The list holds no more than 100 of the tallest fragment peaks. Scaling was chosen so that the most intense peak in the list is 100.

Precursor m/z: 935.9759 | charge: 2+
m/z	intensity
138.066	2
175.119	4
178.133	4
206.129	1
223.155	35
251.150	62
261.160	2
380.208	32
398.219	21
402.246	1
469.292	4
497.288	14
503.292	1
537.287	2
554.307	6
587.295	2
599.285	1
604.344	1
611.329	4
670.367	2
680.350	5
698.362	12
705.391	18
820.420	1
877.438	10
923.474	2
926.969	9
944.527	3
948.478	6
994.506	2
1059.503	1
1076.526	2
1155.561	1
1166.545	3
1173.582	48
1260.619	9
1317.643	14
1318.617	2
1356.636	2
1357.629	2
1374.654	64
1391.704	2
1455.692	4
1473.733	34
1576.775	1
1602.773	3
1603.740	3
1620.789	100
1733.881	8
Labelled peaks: 175.119 -> y1; 402.246 -> y3; 503.292 -> y4; 604.344 -> y5; 705.391 -> y6; 820.420 -> y7; 877.438 -> y8; 948.478 -> y9; 1076.526 -> y10; 1173.582 -> y11; 587.295 -> y11 2+; 1260.619 -> y12; 1317.643 -> y13; 1374.654 -> y14; 1473.733 -> y15; 1620.789 -> y16; 1733.881 -> y17; 251.150 -> b2; 398.219 -> b3; 497.288 -> b4; 554.307 -> b5; 611.329 -> b6; 698.362 -> b7; 923.474 -> b9; 994.506 -> b10; 1166.545 -> b12; 1059.503 -> y10-NH3; 1155.561 -> y11-H2O; 1356.636 -> y14-H2O; 1357.629 -> y14-NH3; 1602.773 -> y16-H2O; 380.208 -> b3-H2O; 680.350 -> b7-H2O; 223.155 -> a2; 469.292 -> a4; 670.367 -> a7; 926.969 -> precursor-H2O 2+; 261.160 -> LF internal
Peptide candidates: {"HLFVGGSPQAGDTTTNLR": 0.99}
Chemical formula: C80H127N25O27
Theoretical neutral mass: 1869.9333 Da
Mass error: +2.1 ppm
Share of listed intensity explained: 95%
Bond coverage: 16 of 17
Protein: DUF7909 domain-containing protein (SMACR_04685, A0A8S8ZVD0)
Location: 60-77
Observed mass: 1869.937 Da

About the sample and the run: The sample analysed here came from Sordaria macrospora. Sample conditions: strain: R19027 (wild type); genotype: wild type; genome: PRJNA391581; material: mycelium; time: 7 days; medium: BMM liquid medium; method: trypsin digestion, pH 8. The protease used was trypsin.